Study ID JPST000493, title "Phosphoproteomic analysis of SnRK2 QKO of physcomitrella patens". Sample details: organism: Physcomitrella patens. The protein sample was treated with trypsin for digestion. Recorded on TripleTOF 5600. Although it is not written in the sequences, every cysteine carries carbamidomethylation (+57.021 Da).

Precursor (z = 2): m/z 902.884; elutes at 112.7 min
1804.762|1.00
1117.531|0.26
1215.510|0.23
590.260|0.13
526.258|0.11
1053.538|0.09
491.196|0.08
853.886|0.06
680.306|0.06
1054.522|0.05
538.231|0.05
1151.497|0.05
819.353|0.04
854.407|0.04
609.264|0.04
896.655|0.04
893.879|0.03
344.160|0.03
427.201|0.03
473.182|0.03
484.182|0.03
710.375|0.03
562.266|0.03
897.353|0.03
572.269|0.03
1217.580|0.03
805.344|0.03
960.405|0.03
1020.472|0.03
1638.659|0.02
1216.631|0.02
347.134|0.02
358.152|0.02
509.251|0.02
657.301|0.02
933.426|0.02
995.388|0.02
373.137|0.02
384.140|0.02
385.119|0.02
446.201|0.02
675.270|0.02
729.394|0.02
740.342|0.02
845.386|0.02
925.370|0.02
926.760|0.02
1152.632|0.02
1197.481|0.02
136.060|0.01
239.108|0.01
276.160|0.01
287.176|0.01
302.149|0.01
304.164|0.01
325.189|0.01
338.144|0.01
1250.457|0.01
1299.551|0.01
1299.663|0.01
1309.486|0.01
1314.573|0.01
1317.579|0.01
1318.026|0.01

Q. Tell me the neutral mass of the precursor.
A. The expression (m/z − 1.00728) × 2 evaluates to 1803.753 Da.

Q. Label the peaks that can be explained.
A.
y2: 304.164
y4: 538.231
y5: 609.264
y6: 680.306
y8: 960.405
y11: 1215.510
y12: 1314.573
b4: 344.160
b5: 491.196
b6: 590.260
b9: 845.386
y7-CH4SO: 729.394
y10-H3PO4: 1020.472
y11-H3PO4: 1117.531
y11-H2O: 1197.481
b5-H2O: 473.182
a6: 562.266
precursor-H3PO4^2: 853.886
precursor-H2O^2: 893.879
precursor: 1804.762

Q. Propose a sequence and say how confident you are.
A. SGAQM(ox)VPSAS(ph)IAASM(ox)ER [almost certain]

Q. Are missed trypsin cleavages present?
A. None were missed.

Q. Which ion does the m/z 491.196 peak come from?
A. At m/z 491.196 the ion is b5, which denotes the first 5 residues (SGAQM), charge 1+.

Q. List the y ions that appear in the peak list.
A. y2, y4, y5, y6, y8, y11 and y12.